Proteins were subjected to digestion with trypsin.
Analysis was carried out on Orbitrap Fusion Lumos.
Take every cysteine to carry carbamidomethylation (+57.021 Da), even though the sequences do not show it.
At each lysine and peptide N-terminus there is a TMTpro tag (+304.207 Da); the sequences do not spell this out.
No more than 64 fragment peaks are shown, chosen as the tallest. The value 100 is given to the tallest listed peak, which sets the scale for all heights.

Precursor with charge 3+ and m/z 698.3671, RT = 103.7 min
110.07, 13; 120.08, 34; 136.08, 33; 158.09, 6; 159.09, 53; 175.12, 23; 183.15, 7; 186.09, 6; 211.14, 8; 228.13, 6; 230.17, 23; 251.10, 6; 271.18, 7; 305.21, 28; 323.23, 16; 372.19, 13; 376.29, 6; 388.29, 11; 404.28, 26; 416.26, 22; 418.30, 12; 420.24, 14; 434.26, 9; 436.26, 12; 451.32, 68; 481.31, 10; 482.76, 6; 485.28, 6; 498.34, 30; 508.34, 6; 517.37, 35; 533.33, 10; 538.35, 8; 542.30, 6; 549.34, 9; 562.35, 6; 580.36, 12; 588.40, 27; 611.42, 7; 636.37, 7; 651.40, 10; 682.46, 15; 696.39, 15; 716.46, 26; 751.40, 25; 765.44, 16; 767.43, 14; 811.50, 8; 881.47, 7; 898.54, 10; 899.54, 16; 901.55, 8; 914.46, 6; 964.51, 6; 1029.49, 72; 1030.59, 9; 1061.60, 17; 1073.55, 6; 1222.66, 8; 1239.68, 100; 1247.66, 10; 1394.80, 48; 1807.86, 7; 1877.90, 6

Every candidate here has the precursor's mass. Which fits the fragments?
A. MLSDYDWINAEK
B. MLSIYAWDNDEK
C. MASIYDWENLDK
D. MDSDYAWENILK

A, MLSDYDWINAEK.

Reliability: 0.99
Peak annotations:
| m/z | ion |
|---|---|
| 1029.49 | b6 |
| 451.32 | y1 |
| 159.09 | immonium W |
| 136.08 | immonium Y |
| 305.21 | whole tag |
| 751.40 | b4 |
| 765.44 | y4 |
| 580.36 | y2 |
| 436.26 | b1 |
| 651.40 | y3 |
| 549.34 | b2 |
| 636.37 | b3 |
| 562.35 | y2-H2O |
| 914.46 | b5 |
Likely also present: VLAQQGEYSEAIPILR [z=3] - y1 175.12, y4 498.34, b2 517.37, b3 588.40, y5 611.42, y6 682.46, b4 716.46, y7 811.50, y8 898.54, b6 901.55, b7 1030.59, y9 1061.60, y11 1247.66